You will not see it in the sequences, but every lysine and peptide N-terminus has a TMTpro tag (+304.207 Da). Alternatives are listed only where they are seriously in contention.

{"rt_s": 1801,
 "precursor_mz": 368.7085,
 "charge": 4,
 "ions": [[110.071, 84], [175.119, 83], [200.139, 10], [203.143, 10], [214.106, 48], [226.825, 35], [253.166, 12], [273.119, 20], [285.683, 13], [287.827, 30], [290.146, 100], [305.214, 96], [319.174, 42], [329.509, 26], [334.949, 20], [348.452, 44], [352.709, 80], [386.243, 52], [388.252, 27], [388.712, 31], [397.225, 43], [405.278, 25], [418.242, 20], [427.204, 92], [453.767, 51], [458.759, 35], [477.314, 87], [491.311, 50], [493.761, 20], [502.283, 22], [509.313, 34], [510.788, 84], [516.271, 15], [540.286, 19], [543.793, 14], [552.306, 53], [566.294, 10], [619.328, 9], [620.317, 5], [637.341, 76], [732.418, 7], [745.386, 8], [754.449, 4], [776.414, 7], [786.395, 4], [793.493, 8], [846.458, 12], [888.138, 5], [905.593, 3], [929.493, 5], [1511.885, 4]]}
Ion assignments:
m/z 175.119: y1+
m/z 290.146: y2+
m/z 427.204: y3+
m/z 214.106: y3++
m/z 540.286: y4+
m/z 637.341: y5+
m/z 319.174: y5++
m/z 397.225: y6++
m/z 453.767: y7++
m/z 510.788: y8++
m/z 566.294: b2+
m/z 418.242: b4++
m/z 273.119: y2-NH3+
m/z 619.328: y5-H2O+
m/z 620.317: y5-NH3+
m/z 776.414: y6-NH3+
m/z 388.712: y6-NH3++
m/z 352.709: prec-CH4SO++++
m/z 110.071: Imm-H
m/z 305.214: intact tag
Best candidate: M(ox)NIRPLHDR (near certain)
Modified residues: oxidation on M1 | Chemical formula: C56[13C]7H107N19[15N]2O17S | Mass error: -0.1 ppm | Explained intensity: 59% | Bond coverage: 8 of 8 | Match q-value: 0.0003 | Order not fixed by the main ion series: none

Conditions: Digestion enzyme: trypsin. Data acquired on Orbitrap Fusion Lumos.